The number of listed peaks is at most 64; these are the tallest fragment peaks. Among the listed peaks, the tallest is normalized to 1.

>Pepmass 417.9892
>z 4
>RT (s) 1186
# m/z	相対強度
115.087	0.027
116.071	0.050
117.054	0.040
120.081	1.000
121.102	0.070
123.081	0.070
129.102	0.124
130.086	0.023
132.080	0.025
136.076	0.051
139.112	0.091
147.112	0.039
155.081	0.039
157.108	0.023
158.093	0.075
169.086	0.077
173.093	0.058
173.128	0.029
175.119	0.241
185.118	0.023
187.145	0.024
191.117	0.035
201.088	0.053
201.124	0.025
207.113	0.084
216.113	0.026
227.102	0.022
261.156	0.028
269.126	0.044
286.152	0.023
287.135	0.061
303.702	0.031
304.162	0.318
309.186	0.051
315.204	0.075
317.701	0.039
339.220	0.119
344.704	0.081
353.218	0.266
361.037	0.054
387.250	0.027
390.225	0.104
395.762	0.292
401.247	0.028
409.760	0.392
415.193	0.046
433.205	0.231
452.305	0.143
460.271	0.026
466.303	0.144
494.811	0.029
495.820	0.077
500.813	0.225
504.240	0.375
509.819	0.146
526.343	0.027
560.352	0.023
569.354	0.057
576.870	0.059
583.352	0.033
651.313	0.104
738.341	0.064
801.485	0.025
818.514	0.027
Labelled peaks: 120.081: Imm-F, 157.108: y(1)-H2O, 158.093: y(1)-NH3, 173.093: AE-CO internal, 173.128: IS-CO internal, 175.119: y(1), 201.088: AE internal, 201.124: IS internal, 261.156: b(4)++, 286.152: y(2)-H2O, 287.135: y(2)-NH3, 304.162: y(2), 309.186: b(5)-NH3++, 317.701: b(5)++, 344.704: b(6)-NH3++, 353.218: b(6)++, 401.247: b(7)-NH3++, 409.760: b(7)++, 415.193: y(3)-H2O, 433.205: y(3), 466.303: b(8)++, 500.813: b(9)-H2O++, 504.240: y(4), 509.819: b(9)++, 583.352: b(10)++, 651.313: y(5), 738.341: y(6), 801.485: b(7)-NH3, 818.514: b(7)
Top candidate: RARHIALISFAEER
Posterior probability: 99%
Formula: C73H121N25O20
Monoisotopic mass: 1667.9220 Da
Mass error: +3.4 ppm
Share of listed intensity explained: 66%
Bonds covered: 10 of 13
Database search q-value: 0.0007

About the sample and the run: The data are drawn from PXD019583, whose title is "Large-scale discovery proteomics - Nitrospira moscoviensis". The analysed material came from Nitrospira moscoviensis. Experimental condition: strain: M-1; genome: NZ_CP011801.1; material: cells; medium: NOB mineral salts medium with nitrite; setting: membrane bioreactor, steady state; extract: membrane protein fraction (DDM solubilised). Peptides were produced with trypsin as the protease. Analysis was carried out on Q Exactive.